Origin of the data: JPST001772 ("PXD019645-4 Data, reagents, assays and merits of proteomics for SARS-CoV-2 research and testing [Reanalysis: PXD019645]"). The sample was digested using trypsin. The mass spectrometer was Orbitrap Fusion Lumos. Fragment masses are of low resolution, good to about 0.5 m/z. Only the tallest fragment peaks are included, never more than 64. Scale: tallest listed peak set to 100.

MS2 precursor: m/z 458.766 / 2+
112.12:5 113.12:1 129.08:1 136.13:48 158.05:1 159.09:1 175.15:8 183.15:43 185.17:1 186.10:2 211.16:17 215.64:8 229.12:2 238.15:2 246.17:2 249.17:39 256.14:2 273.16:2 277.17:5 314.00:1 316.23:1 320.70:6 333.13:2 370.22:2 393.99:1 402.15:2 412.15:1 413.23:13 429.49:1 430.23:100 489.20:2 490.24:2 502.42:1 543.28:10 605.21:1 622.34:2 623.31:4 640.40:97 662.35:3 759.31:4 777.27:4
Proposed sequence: LYPLPSAR
Confidence: 99%
Molecular formula: C43H69N11O11
Cleavages seen: 5 of 7
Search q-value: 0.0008
Stretches of unproven order: L1-Y2, P5-S6
What each peak is: Imm-Y (136.13) | y1+ (175.15) | y4++ (215.64) | y2+ (246.17) | a2+ (249.17) | b2+ (277.17) | y6++ (320.70) | y4-NH3+ (413.23) | y4+ (430.23) | y5+ (543.28) | y6-H2O+ (622.34) | y6-NH3+ (623.31) | y6+ (640.40)